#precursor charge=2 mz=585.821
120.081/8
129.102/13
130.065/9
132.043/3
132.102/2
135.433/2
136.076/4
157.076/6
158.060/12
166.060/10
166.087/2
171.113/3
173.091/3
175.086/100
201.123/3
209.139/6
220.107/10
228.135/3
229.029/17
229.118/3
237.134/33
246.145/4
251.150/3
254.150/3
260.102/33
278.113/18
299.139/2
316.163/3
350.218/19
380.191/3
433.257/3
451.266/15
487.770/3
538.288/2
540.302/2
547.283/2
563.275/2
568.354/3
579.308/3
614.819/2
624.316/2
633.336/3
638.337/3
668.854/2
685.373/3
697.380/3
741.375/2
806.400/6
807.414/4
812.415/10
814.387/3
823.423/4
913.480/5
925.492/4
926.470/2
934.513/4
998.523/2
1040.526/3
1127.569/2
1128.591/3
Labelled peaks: 132.102 y(1) +L; 246.145 y(2) +N; 697.380 b(7); 812.415 b(8) +D; 925.492 b(9) +L; 228.135 y(2)-H2O; 229.118 y(2)-NH3; 451.266 b(5)-H2O
Ranking:
1) KVSGPDLDLNL	90%
Modifications: none
Elemental formula: C51H87N13O18
Protein match: Neuroblast differentiation-associated protein AHNAK (AHNAK, Q09666)
Species: Homo sapiens
Neutral mass: 1169.627 Da

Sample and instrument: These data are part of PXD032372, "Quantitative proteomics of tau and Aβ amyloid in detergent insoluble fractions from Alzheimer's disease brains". The sample was taken from Homo sapiens. Experimental condition: material: frontal cortex; clinical group: Alzheimer's disease. Digestion of the proteins employed Lys-N. Acquisition details: instrument Orbitrap Eclipse, fragmentation HCD.